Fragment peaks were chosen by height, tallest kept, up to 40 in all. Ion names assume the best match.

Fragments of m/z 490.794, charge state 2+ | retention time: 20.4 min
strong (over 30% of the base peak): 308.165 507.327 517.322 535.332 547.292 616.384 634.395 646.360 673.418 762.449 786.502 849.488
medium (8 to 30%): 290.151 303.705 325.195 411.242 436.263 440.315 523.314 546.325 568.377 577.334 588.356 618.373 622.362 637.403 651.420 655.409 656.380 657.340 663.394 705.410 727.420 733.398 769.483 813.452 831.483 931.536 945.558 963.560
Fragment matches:
| m/z | ion |
|---|---|
| 673.418 | y6 |
| 786.502 | y7 +L |
| 308.165 | b3 +GHL |
| 436.263 | b4 +K |
| 535.332 | b5 +V |
| 634.395 | b6 +V |
| 762.449 | b7 +Q |
| 849.488 | b8 +S |
| 655.409 | y6-H2O |
| 769.483 | y7-NH3 |
| 517.322 | b5-H2O |
| 616.384 | b6-H2O |
| 831.483 | b8-H2O |
| 440.315 | int LKVV |
Putative peptide: GHLKVVQSL
How sure: 99%
Lower-ranked matches: none
Molecular formula: C44H77N13O12 | Calculated monoisotopic mass: 979.5815 Da | Bonds covered: 7 of 8 | Protein match: Protein fem-1 homolog C (FEM1C, Q96JP0) | Residues the ladder does not order: G1-H2

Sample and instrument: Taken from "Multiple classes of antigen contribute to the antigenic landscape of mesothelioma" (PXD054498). The material is from Homo sapiens. Recorded for this sample: material: pleural effusion cells; clinical group: epithelioid malignant pleural mesothelioma; extract: HLA class I peptides (W6/32 immunoprecipitation). The samples were not digested with a protease. Measurements were performed with Bruker Daltonics timsTOF series as the instrument.